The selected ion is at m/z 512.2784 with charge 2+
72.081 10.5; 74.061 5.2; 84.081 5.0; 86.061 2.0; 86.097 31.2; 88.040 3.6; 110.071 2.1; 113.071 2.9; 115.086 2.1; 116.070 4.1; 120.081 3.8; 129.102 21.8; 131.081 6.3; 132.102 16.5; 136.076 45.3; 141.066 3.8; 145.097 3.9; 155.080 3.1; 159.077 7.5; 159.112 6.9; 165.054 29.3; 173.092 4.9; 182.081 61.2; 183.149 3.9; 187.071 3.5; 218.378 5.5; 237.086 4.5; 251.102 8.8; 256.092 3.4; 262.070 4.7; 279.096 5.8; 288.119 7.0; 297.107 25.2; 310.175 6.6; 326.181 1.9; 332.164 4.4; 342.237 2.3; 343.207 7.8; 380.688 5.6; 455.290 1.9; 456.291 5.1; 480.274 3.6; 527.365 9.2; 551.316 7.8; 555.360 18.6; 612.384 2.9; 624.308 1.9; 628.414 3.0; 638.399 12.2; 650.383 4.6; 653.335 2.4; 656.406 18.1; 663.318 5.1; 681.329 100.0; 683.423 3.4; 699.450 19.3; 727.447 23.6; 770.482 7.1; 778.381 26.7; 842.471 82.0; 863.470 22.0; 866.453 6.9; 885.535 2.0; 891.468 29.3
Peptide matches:
- SVRIVTADY (99%)
Theoretical neutral mass: 1022.5397 Da; Mass error: +2.5 ppm; Source protein: DNA polymerase zeta catalytic subunit (REV3L, O60673); Residues: 3-11; Organism: Homo sapiens; Stretches of unproven order: S1-R3
Interpreted peaks:
72.081	imm. V
74.061	imm. T
86.097	imm. L/I
88.040	imm. D
136.076	imm. Y
145.097	int(TA-CO)
155.080	int(TA-H2O)
159.077	int(AD-CO)
159.112	a2
173.092	int(TA)
182.081	y1
187.071	int(AD)
279.096	y2-H2O
288.119	int(TAD)
297.107	y2
326.181	b3-NH3
343.207	b3
456.291	b4
527.365	a5
555.360	b5
628.414	a6
638.399	b6-H2O
656.406	b6
699.450	a7
727.447	b7
842.471	b8

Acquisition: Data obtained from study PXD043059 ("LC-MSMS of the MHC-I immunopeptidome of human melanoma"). Species: Homo sapiens. Undigested sample; no protease applied. Instrument for these spectra: orbitrap.